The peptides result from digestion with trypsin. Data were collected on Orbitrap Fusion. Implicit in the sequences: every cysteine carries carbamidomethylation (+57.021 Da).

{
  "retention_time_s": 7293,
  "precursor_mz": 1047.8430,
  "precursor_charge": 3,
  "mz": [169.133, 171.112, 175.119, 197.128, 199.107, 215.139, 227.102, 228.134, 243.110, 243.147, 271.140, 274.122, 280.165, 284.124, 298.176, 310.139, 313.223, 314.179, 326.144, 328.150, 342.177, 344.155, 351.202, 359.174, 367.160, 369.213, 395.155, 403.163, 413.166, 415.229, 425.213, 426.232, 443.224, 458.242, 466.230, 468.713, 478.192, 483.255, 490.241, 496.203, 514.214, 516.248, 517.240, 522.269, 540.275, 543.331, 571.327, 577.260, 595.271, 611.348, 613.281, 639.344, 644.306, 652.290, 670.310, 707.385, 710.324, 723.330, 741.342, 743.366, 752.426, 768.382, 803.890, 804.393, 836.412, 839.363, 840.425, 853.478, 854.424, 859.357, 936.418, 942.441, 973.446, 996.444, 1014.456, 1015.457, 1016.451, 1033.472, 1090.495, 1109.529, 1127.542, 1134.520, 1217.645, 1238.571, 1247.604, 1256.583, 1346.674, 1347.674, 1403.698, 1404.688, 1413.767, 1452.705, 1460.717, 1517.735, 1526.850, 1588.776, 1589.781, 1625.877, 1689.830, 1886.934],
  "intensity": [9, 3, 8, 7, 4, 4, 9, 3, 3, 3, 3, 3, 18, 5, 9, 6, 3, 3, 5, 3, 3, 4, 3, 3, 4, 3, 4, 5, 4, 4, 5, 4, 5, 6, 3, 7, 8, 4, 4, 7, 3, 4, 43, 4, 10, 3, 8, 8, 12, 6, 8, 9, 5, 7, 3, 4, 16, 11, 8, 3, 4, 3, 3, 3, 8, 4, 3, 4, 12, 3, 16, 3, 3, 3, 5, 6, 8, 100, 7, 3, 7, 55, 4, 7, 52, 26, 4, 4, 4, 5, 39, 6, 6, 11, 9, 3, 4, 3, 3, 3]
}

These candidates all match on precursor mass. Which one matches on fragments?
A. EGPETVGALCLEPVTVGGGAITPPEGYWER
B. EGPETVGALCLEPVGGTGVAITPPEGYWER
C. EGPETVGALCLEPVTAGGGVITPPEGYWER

Best fit: C

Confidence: 99%
Fragment ions: y1 = 175.12 | y3 = 490.24 | y5 = 710.32 | y6 = 839.36 | y7 = 936.42 | y7^2 = 468.71 | y8 = 1033.47 | y8^2 = 517.24 | y9 = 1134.52 | y10 = 1247.60 | y11 = 1346.67 | y12 = 1403.70 | y13 = 1460.72 | y14 = 1517.74 | y15 = 1588.78 | y16 = 1689.83 | b3 = 284.12 | b4 = 413.17 | b5 = 514.21 | b6 = 613.28 | b7 = 670.31 | b8 = 741.34 | b9 = 854.42 | b10 = 1014.46 | b11 = 1127.54 | b12 = 1256.58 | b14 = 1452.71 | y8-H2O = 1015.46 | y8-NH3 = 1016.45 | b4-H2O = 395.16 | b5-H2O = 496.20 | b6-H2O = 595.27 | b7-H2O = 652.29 | b8-H2O = 723.33 | b9-H2O = 836.41 | b10-H2O = 996.44 | b11-H2O = 1109.53 | b12-H2O = 1238.57 | int. PV-CO = 169.13 | int. TP-CO = 171.11 | int. PV = 197.13 | int. TP = 199.11 | int. IT = 215.14 | int. PE = 227.10 | int. VGA = 228.13 | int. AGGG = 243.11 | int. GGGV = 271.14 | int. LC = 274.12 | int. PVT-H2O = 280.17 | int. PVT = 298.18 | int. PET-H2O = 310.14 | int. PET = 328.15 | int. PVTA = 369.21 | int. CLE = 403.16 | int. PVTAG = 426.23 | int. ALCL = 458.24 | int. PVTAGG = 483.26 | int. LCLE = 516.25 | y11 isotope = 1347.67 | y15 isotope = 1589.78